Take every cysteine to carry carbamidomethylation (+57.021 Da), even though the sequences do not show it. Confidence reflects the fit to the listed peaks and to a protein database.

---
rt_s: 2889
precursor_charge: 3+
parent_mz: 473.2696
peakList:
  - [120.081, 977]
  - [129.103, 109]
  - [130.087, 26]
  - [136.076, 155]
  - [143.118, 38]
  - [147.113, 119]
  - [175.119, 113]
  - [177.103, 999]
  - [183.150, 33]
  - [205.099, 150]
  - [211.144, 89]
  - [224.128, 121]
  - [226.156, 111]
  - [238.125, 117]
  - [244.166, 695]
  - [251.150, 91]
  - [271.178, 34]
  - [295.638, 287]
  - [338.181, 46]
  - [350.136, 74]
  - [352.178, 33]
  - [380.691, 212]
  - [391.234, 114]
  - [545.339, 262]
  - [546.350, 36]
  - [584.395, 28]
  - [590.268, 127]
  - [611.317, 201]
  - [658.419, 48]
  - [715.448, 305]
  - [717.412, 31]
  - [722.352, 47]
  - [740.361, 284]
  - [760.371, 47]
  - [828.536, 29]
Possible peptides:
1) HLSHDLGLASVLR [0.99]
Calculated mass: 1416.7837 Da; Intensity explained: 28%; Cleavages seen: 8 of 12; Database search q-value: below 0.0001; From protein: Glutamate dehydrogenase (BruAb1_0222, Q57FF3); Residues: 199-211; Protein's organism: Brucella abortus; Measured neutral mass: 1416.787 Da; Residues whose order the peaks leave open: H1-L2, A9-L12
Annotated peaks:
175.119 → y1
238.125 → b4^2
251.150 → b2
271.178 → y2-NH3
295.638 → b5^2
338.181 → b3
352.178 → b6^2
380.691 → b7^2
545.339 → y5
590.268 → b5
658.419 → y6
715.448 → y7
760.371 → b7
828.536 → y8

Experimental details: The specimen is from Brucella abortus. Conditions of this sample: strain: 104-M; material: cells. The protease used was trypsin. Measured on Q Exactive.